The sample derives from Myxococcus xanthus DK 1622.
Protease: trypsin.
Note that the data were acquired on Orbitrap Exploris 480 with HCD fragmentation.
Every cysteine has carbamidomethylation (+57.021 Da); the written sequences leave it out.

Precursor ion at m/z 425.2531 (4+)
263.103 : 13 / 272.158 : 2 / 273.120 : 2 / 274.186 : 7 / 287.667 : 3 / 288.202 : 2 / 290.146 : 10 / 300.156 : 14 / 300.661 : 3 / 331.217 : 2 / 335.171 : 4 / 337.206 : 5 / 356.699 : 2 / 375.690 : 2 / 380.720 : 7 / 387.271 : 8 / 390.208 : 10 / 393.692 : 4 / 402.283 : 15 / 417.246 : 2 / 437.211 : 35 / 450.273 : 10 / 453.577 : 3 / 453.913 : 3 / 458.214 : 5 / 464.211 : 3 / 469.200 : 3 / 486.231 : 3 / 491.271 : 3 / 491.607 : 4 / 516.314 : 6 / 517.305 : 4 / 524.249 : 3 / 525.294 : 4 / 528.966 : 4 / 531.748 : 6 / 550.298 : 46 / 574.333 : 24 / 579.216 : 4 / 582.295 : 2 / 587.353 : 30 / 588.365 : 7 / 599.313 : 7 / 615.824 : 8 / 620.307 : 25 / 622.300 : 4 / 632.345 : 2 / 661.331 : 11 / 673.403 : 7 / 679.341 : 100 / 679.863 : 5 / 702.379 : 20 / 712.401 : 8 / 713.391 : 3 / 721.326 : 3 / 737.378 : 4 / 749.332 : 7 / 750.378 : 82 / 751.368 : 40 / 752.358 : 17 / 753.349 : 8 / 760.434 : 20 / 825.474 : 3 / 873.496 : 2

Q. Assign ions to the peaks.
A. y5^2+ (287.667), y6^2+ (337.206), y7^2+ (380.720), y3 (402.283), y13^3+ (453.577), y13^3+ M+1 (453.913), y14^3+ (491.271), y14^3+ M+1 (491.607), y4 (517.305), y15^3+ (528.966), y5 (574.333), y12^2+ (615.824), y6 (673.403), y13^2+ (679.863), y7 (760.434), b8 (825.474)

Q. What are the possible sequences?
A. ILLKGDNALSVGDVRK
Confidence: 99%
Other contenders: n/a
Likely also present: VAELFDR (2+), giving y2 (290.146), b3 (300.156), y3 (437.211), y4 (550.298), y5 (679.341), y6 (750.378)